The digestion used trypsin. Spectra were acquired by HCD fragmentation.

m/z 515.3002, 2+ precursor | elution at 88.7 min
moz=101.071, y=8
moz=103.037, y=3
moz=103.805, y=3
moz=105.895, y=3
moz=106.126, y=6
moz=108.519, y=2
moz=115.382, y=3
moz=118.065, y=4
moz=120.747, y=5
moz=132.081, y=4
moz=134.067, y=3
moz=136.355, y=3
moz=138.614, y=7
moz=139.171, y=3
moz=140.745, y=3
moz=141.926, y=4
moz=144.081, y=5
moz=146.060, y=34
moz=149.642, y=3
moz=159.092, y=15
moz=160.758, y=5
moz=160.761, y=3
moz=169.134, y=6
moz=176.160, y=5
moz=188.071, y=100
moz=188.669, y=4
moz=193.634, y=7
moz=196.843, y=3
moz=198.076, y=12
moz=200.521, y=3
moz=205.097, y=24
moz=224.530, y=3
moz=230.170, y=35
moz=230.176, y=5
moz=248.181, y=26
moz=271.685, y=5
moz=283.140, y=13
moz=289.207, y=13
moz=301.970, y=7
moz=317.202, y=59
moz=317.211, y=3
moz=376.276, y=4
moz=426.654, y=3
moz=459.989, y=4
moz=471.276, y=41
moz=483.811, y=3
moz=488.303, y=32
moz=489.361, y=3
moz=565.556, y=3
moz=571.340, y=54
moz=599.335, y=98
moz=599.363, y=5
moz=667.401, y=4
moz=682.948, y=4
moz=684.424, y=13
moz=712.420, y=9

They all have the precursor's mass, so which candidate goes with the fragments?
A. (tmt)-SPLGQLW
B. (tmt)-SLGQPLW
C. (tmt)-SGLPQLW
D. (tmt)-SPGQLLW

D; (tmt)-SPGQLLW.

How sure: 0.90
Marked peaks: 101.071 (immonium Q), 159.092 (immonium W), 205.097 (y1), 230.170 (tag ion), 283.140 (int PGQ), 289.207 (a1), 317.202 (b1), 471.276 (b3), 571.340 (a4), 599.335 (b4), 684.424 (a5), 712.420 (b5)